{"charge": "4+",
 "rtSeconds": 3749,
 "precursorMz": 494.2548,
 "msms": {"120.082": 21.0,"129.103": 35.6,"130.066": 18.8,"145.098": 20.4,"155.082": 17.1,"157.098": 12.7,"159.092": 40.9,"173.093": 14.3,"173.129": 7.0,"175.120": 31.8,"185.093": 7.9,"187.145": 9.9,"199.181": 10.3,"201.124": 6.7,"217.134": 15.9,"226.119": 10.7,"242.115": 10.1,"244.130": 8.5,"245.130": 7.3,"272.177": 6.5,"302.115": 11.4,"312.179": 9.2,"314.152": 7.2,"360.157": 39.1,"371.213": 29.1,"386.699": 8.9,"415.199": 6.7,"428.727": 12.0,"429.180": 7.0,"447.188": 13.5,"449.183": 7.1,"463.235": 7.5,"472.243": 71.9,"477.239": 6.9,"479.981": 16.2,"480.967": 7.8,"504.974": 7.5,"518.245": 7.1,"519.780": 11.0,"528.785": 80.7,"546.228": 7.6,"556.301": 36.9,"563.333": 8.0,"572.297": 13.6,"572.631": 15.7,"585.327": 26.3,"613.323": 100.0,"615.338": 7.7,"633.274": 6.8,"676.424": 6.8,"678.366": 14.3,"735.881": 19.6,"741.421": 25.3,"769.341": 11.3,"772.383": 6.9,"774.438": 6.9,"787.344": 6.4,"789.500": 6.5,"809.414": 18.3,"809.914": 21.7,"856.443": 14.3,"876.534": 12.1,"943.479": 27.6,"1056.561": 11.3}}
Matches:
#1 ATSPFDWLLSDKGPFHR, probability 99%
Modified residues: none; Precursor mass error: +5.3 ppm; Cleavages seen: 14 of 16; Protein: BMP/retinoic acid-inducible neural-specific protein 3 (BRINP3, Q76B58); Residues: 40-56; Taxon: Homo sapiens; Order not fixed by the main ion series: A1-T2, P14-F15
Marked peaks: Imm-F = 120.08 | a2 = 145.10 | b2-18 = 155.08 | internal-SP-28 = 157.10 | Imm-W = 159.09 | b2 = 173.09 | internal-LS-28 = 173.13 | y1 = 175.12 | internal-SP = 185.09 | internal-LS = 201.12 | internal-PF-28 = 217.13 | b3-18 = 242.12 | internal-DK = 244.13 | internal-PF = 245.13 | internal-DW = 302.12 | y2 = 312.18 | internal-PFD = 360.16 | y6^2+ = 371.21 | internal-DWL = 415.20 | y7^2+ = 428.73 | internal-SPFD = 447.19 | internal-FDW = 449.18 | y8-18^2+ = 463.24 | y8^2+ = 472.24 | y9-18^2+ = 519.78 | y9^2+ = 528.79 | y4 = 556.30 | y14^3+ = 572.30 | y14^3+ isotope = 572.63 | y10^2+ = 585.33 | y5 = 613.32 | y11^2+ = 678.37 | y12^2+ = 735.88 | y6 = 741.42 | b7-18 = 787.34 | y13^2+ = 809.41 | y13^2+ isotope = 809.91 | y7 = 856.44 | y8 = 943.48 | y9 = 1056.56

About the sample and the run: The specimen is from Homo sapiens. Fragmentation by HCD.